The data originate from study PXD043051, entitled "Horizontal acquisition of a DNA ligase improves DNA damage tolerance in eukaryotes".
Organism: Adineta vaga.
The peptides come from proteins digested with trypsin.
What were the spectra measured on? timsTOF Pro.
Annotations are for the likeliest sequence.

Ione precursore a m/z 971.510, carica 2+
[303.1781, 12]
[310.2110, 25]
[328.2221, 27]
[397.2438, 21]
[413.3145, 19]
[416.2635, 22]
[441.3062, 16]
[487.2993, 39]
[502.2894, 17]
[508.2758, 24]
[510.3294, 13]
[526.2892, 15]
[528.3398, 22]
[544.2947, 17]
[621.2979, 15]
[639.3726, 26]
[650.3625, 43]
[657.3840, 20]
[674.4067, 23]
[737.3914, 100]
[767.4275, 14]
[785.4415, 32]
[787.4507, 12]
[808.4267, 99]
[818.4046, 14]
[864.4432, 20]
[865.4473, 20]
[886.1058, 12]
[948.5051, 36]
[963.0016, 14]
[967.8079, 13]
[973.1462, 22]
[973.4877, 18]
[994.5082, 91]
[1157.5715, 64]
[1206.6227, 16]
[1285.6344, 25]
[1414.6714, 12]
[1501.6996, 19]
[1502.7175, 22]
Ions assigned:
  303.1781 y(2)
  416.2635 y(3)
  487.2993 y(4)
  650.3625 y(5)
  737.3914 y(6)
  808.4267 y(7)
  994.5082 y(8)
  1157.5715 y(9)
  1285.6344 y(10)
  1414.6714 y(11)
  1501.6996 y(12)
  864.4432 y(14)(2+)
  328.2221 b(3)
  441.3062 b(4)
  528.3398 b(5)
  657.3840 b(6)
  785.4415 b(7)
  948.5051 b(8)
  310.2110 b(3)-H2O
  510.3294 b(5)-H2O
  639.3726 b(6)-H2O
  767.4275 b(7)-H2O
  413.3145 a(4)
  963.0016 precursor-NH3(2+)
Proposed sequence: ITLLSEQYWASYALQR [secure, 99%]
PTMs: none | Elemental formula: C90H136N22O26 | Calculated monoisotopic mass: 1940.9996 Da | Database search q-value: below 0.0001